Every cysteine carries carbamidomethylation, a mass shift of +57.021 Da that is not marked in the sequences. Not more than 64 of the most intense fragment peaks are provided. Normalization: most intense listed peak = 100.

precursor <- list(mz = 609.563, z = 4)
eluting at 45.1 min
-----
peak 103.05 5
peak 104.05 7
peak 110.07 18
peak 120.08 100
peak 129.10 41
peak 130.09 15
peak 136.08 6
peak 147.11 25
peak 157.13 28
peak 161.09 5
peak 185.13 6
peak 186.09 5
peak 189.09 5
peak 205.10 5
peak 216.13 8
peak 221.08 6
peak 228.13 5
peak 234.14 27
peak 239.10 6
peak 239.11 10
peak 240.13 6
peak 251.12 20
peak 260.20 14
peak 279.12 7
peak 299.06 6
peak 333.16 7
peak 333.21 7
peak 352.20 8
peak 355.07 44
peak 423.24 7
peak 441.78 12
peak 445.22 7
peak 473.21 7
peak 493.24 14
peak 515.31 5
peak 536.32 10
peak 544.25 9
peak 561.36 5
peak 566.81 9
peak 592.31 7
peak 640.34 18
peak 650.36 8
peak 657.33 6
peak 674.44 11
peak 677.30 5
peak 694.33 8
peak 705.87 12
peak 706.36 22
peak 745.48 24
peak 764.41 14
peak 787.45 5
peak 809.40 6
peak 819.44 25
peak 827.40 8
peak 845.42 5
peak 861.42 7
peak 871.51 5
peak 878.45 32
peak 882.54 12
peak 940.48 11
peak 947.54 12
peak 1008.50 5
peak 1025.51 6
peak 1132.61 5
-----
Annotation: y1+ +K = 147.11, y2+ +S = 234.14, y3+ +V = 333.21, y4+ +C = 493.24, y5+ +V = 592.31, y6+ +N = 706.36, y7+ +L = 819.44, y8+ +K = 947.54, y10+ +GQ = 1132.61, y10++ = 566.81, y11++ +F = 640.34, y12++ +M = 705.87, b2+ +AI = 185.13, b4+ +TH = 423.24, b5+ +L = 536.32, b6+ +N = 650.36, b7+ +N = 764.41, b8+ +N = 878.45, b9+ +F = 1025.51, y1-H2O+ = 129.10, y1-NH3+ = 130.09, y2-H2O+ = 216.13, b8-NH3+ = 861.42, b9-NH3+ = 1008.50, a2+ = 157.13, int. GQ = 186.09, int. FG = 205.10, int. LN = 228.13, int. TH = 239.11, int. FM-CO = 251.12, int. FM = 279.12, int. FGQ = 333.16, int. ITH = 352.20, int. NVCV = 473.21, immonium M = 104.05, immonium H = 110.07, immonium F = 120.08
Peptide call: AITHLNNNFMFGQKLNVCVSK - 0.99
Modifications: only the fixed ones
Molecular formula: C107H171N31O30S2
Intensity explained: 70%
Bond coverage: 17 of 20
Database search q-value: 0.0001
Precursor neutral mass: 2434.223 Da
Order taken from the database: A1-I2, T3-H4, G12-Q13

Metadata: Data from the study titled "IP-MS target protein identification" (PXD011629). Sample conditions: material: SDS-PAGE gel band of immunoprecipitate; treatment: immunoprecipitation with monoclonal antibody; extract: antibody pull-down, in-gel digest. Digestion protease: trypsin. Ions fragmented via HCD.